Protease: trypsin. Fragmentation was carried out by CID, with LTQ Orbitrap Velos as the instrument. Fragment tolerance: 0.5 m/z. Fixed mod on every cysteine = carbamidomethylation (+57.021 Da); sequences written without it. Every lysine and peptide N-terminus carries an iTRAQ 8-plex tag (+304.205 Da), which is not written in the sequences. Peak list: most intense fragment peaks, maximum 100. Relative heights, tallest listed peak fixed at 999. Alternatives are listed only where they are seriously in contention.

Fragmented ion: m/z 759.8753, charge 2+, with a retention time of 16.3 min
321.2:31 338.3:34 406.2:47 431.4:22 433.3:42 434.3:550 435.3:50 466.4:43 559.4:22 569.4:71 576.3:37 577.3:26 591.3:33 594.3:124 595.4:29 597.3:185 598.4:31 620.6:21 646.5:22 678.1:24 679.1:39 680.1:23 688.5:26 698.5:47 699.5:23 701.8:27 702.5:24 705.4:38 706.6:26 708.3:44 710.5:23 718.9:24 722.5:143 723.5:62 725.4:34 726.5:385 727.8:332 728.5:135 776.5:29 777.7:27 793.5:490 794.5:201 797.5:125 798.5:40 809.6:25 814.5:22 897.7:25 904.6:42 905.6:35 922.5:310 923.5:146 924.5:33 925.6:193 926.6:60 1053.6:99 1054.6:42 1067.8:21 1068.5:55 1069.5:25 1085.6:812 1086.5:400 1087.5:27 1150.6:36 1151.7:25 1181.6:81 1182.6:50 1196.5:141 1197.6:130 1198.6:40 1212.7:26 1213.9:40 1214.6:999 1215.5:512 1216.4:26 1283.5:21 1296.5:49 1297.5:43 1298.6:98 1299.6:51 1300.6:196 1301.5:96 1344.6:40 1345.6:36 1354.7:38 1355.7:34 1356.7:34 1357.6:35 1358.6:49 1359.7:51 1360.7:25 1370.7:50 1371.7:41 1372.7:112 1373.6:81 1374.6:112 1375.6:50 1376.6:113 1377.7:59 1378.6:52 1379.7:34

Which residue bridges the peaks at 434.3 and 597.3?
Between the peaks lies a gap of 163.0, matching tyrosine (Y), for which the residue mass is 163.1.

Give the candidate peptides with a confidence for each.
EYEAQQQYR
Probability correct: 99%
Alternatives: nothing close

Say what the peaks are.
  338.3 y2+
  466.4 y3+
  594.3 y4+
  722.5 y5+
  793.5 y6+
  922.5 y7+
  1085.6 y8+
  434.3 b1+
  597.3 b2+
  726.5 b3+
  797.5 b4+
  925.6 b5+
  1053.6 b6+
  1181.6 b7+
  321.2 y2-NH3+
  705.4 y5-NH3+
  776.5 y6-NH3+
  904.6 y7-H2O+
  1068.5 y8-NH3+
  569.4 a2+
  698.5 a3+
  435.3 b1+ isotope
  595.4 y4+ isotope
  598.4 b2+ isotope
  723.5 y5+ isotope
  794.5 y6+ isotope
  798.5 b4+ isotope
  923.5 y7+ isotope
  926.6 b5+ isotope
  1054.6 b6+ isotope
  1069.5 y8-NH3+ isotope
  1086.5 y8+ isotope
  1182.6 b7+ isotope

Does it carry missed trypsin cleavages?
There are none.

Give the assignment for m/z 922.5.
The ion at m/z 922.5 is y7+, corresponding to the last 7 residues (EAQQQYR), charge 1+.

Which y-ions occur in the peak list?
y2, y3, y4, y5, y6, y7 and y8.